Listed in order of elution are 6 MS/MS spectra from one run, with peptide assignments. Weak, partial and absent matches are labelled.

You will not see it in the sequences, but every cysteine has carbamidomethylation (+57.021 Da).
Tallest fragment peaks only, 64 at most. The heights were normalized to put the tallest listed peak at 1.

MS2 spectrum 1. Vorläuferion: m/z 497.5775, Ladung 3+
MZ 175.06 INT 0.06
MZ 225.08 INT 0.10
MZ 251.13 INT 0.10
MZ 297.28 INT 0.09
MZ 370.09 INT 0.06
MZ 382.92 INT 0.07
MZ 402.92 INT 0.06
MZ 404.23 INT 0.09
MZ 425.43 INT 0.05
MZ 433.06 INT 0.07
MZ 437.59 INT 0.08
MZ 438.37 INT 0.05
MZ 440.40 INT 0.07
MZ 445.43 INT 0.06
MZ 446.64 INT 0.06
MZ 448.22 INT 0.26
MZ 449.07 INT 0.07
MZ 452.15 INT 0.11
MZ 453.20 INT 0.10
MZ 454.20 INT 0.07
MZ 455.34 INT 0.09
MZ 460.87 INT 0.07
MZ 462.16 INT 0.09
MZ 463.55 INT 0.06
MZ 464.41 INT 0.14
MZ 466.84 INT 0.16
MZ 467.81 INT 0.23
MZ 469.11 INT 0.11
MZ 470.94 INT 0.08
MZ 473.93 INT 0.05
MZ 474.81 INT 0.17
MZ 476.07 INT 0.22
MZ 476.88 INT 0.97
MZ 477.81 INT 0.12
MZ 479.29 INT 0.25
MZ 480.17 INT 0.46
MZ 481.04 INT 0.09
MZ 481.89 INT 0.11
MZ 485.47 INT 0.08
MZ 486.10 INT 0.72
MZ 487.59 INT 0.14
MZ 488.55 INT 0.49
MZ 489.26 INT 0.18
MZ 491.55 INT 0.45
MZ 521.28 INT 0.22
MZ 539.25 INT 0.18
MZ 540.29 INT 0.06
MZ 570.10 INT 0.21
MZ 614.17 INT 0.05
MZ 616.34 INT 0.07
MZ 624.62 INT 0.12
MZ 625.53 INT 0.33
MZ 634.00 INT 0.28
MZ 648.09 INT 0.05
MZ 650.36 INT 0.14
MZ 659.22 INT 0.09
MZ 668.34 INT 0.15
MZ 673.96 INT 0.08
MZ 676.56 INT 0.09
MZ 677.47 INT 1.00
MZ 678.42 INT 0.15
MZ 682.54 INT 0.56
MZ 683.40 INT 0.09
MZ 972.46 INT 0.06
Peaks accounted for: 175.06 y1, 251.13 y4²⁺, 616.34 y5, 476.88 y9²⁺, 570.10 y11²⁺, 634.00 y12²⁺, 677.47 y13²⁺, 452.15 y13³⁺, 225.08 b2, 539.25 b5, 659.22 b13²⁺, 521.28 b5-H2O, 972.46 b10-H2O, 491.55 precursor-H2O³⁺, 540.29 b5+i
Possible peptides:
  HSQADAGAHDAVRR - 0.90
Mass error: -1.9 ppm
Bonds covered: 7 of 13
From protein: UPF0749 protein Rv1825 (Rv1825, P9WFG3)
Residues: 21-34

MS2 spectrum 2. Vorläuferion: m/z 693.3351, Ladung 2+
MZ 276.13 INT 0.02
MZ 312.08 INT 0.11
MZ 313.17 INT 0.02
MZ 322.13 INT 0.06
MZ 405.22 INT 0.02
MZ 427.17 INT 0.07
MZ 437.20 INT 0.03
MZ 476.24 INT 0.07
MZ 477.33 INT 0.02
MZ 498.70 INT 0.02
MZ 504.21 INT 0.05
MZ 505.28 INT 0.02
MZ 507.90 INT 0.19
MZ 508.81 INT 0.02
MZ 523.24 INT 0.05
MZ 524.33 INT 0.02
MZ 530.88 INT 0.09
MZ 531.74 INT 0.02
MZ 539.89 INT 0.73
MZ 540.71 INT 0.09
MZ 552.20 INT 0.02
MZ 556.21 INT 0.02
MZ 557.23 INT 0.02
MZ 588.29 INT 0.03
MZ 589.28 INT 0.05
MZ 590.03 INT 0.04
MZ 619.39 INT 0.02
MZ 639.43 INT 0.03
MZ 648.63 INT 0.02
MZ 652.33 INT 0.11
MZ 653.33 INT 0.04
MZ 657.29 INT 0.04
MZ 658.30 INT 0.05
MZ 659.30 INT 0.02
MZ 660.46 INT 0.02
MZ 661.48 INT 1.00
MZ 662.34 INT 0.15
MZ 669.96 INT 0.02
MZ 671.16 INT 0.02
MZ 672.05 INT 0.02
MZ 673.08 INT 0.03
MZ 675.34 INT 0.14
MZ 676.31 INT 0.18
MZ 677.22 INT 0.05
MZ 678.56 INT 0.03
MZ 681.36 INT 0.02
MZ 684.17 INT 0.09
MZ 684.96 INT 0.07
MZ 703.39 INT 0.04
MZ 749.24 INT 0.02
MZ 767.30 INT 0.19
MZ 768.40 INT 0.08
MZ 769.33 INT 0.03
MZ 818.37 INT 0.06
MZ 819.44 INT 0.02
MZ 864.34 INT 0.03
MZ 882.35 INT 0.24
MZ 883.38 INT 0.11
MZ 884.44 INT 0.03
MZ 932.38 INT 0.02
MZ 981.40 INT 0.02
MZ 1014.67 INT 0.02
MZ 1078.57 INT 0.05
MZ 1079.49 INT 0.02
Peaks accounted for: 523.24 y4, 652.33 y5, 767.30 y6, 882.35 y7, 981.40 y8, 1078.57 y9, 539.89 y9²⁺, 589.28 y10²⁺, 504.21 b5, 864.34 y7-H2O, 530.88 y9-H2O²⁺, 476.24 a5, 684.17 precursor-H2O²⁺, 524.33 y4+i, 653.33 y5+i, 768.40 y6+i, 883.38 y7+i, 1079.49 y9+i
Possible peptides:
  [-17.0265]-QPVPVDDETM[+15.9949]KK - 0.99
Mass error: +0.9 ppm
Bonds covered: 7 of 11
From protein: UPF0353 protein Rv1481 (Rv1481, P9WFJ7)
Residues: 258-269

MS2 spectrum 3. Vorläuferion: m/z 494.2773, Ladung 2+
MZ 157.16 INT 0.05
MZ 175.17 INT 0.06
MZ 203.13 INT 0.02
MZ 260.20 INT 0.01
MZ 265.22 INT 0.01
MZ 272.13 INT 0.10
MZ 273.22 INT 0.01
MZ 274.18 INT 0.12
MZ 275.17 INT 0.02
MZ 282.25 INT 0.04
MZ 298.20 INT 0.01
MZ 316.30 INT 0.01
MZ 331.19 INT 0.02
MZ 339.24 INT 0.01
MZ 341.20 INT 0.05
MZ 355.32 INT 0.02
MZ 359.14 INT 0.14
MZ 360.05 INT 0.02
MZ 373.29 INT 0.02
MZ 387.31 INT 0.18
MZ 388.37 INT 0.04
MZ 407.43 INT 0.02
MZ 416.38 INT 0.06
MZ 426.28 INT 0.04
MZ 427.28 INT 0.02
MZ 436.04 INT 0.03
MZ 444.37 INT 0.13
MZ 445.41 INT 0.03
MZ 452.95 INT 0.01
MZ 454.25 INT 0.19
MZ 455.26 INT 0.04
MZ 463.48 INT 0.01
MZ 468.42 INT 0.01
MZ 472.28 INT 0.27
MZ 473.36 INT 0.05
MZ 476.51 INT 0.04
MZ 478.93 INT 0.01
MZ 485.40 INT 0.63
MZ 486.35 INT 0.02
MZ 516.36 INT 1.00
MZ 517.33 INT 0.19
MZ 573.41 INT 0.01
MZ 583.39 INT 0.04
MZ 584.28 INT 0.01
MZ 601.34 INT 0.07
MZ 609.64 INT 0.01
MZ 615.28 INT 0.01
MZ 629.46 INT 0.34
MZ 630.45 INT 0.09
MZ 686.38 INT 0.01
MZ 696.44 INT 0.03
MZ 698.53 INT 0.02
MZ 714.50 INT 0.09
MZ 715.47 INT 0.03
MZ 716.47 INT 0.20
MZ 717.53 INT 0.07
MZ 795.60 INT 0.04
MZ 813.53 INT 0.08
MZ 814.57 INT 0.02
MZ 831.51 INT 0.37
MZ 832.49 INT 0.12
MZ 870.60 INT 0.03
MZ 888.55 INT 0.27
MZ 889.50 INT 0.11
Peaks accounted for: 175.17 y1, 274.18 y2, 472.28 y4, 831.51 y7, 416.38 y7²⁺, 516.36 b4, 714.50 b6, 813.53 b7, 157.16 y1-H2O, 355.32 y3-H2O, 583.39 y5-NH3, 696.44 b6-H2O, 795.60 b7-H2O, 485.40 precursor-H2O²⁺, 473.36 y4+i, 517.33 b4+i, 584.28 y5-NH3+i, 715.47 b6+i, 832.49 y7+i
Possible peptides:
  RCAQVVVR - 0.90
Mass error: -4.4 ppm
Bonds covered: 4 of 7

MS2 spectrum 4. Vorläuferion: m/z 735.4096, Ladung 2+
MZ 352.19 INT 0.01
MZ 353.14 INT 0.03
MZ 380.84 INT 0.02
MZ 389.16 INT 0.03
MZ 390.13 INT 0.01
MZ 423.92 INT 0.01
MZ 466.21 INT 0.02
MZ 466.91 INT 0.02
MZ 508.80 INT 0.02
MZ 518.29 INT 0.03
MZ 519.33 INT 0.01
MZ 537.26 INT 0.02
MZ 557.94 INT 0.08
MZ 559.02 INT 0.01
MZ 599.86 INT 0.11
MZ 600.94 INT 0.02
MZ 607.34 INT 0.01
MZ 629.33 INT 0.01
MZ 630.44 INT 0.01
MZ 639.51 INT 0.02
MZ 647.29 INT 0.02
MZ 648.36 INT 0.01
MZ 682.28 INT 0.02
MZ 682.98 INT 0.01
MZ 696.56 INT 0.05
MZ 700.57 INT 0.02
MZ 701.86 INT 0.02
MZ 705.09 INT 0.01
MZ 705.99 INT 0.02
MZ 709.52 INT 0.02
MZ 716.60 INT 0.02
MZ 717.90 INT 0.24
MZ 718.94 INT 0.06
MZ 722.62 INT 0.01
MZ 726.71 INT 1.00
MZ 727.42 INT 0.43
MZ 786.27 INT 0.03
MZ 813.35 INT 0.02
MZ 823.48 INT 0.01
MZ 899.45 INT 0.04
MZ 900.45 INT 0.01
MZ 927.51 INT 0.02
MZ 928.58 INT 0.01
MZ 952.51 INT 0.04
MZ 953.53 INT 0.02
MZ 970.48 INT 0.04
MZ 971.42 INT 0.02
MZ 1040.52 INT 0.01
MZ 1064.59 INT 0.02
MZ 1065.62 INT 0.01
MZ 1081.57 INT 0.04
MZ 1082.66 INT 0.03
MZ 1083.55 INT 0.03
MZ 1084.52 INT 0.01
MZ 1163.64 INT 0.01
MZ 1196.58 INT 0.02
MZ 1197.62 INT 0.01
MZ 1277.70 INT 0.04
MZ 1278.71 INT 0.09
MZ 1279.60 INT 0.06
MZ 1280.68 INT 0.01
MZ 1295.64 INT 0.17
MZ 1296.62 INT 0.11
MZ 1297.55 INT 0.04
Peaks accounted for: 389.16 y3, 518.29 y4, 647.29 y5, 823.48 b7, 952.51 b8, 1081.57 b9, 1295.64 b11, 786.27 y6-NH3, 899.45 y7-NH3, 970.48 y8-NH3, 1083.55 y9-NH3, 353.14 b3-NH3, 1064.59 b9-NH3, 1277.70 b11-H2O, 1278.71 b11-NH3, 726.71 precursor-H2O²⁺, 519.33 y4+i, 900.45 y7-NH3+i, 953.53 b8+i, 971.42 y8-NH3+i, 1065.62 b9-NH3+i, 1084.52 y9-NH3+i, 1279.60 b11-NH3+i, 1296.62 b11+i
Possible peptides:
  QQLLALREEVDR - 0.90
Mass error: +3.3 ppm
Bonds covered: 4 of 11
From protein: Proteasome-associated ATPase (mpa, P9WQN5)
Residues: 82-93

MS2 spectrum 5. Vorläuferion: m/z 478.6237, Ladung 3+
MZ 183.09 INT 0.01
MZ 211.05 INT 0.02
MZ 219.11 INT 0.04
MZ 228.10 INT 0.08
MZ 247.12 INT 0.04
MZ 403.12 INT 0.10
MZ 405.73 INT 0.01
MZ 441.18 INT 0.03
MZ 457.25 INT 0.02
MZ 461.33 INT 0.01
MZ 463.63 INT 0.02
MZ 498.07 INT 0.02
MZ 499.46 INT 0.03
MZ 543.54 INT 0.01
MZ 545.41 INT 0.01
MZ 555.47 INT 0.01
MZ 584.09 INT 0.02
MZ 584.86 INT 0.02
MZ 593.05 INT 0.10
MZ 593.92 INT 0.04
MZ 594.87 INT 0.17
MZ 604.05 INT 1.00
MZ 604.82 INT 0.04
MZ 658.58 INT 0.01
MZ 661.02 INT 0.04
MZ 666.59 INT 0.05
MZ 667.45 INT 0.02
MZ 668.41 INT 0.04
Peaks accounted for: 604.05 y11²⁺, 403.12 y11³⁺, 661.02 y12²⁺, 228.10 b2, 594.87 y11-H2O²⁺
Possible peptides:
  INPDLAGRPVLIR - 0.99
Mass error: -1.5 ppm
Bonds covered: 2 of 12
From protein: Arylsulfatase AtsD (atsD, A0A2I7W4C5)
Residues: 585-597

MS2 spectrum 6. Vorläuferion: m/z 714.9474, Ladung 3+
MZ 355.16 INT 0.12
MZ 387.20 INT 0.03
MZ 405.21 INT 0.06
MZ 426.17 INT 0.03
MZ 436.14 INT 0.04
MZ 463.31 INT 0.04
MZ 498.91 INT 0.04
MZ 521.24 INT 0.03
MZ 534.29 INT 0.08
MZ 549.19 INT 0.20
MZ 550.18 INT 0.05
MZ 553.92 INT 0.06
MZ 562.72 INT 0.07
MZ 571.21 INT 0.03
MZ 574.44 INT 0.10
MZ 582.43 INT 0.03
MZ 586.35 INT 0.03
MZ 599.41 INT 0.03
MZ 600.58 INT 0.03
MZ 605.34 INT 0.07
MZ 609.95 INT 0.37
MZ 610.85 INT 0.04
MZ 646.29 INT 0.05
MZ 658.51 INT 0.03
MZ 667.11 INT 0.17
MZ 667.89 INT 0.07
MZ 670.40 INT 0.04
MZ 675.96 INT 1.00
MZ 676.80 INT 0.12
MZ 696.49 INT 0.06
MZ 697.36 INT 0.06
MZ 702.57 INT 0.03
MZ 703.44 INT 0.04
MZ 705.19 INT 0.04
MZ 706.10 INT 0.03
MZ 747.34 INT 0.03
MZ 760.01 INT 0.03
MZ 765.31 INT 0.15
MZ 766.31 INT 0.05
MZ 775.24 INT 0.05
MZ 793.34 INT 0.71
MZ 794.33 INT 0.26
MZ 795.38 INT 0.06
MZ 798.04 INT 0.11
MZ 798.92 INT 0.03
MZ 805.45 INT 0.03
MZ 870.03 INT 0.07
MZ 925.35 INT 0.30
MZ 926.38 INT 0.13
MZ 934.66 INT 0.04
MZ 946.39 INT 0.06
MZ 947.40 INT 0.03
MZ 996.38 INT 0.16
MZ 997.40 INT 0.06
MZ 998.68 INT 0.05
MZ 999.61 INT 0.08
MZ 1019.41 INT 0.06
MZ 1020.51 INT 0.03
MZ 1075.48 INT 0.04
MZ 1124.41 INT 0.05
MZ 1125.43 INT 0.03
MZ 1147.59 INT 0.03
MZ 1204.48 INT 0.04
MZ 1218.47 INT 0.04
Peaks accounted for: -
Possible peptides: not identified

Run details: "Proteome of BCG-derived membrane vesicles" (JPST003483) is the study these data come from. The sample was obtained from Mycobacterium tuberculosis variant bovis BCG. Sample details: strain: BCG; material: membrane vesicles; extract: SDS-PAGE in-gel tryptic digest. The proteins had been digested by trypsin. Which instrument? LTQ Orbitrap Velos Pro. Low-resolution MS/MS; allow 0.5 m/z on fragment masses.